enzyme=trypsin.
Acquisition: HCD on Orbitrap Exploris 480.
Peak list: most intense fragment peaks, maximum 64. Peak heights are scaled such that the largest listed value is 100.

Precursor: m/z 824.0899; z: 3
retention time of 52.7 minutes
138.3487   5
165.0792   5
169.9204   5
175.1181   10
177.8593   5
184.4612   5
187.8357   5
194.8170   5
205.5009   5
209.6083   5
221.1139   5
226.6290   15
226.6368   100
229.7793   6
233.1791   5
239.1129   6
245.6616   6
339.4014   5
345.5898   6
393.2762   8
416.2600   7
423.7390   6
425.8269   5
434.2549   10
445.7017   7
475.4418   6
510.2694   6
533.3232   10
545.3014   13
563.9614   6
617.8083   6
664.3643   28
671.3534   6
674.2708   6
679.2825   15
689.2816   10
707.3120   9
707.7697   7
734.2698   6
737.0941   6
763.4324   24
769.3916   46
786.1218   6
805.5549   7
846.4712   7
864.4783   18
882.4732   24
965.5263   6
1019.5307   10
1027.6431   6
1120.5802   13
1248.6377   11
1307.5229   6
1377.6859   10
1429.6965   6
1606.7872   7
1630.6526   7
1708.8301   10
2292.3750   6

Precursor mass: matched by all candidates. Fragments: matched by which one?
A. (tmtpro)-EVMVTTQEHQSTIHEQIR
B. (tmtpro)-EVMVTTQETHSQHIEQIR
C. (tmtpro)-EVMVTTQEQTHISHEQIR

C: (tmtpro)-EVMVTTQEQTHISHEQIR. Looking at matched b and y ions, we get 12 for A, 12 for B and 17 for C.

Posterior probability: 99%
Peaks accounted for:
y1	175.12
y3	416.26
y4	545.30
y6	769.39
y7	882.47
y8	1019.53
y8(2+)	510.27
y9	1120.58
y10	1248.64
y11	1377.69
y13	1606.79
b1	434.25
b2	533.32
b3	664.36
b4	763.43
b5	864.48
b6	965.53
b5-18	846.47
internal TH	239.11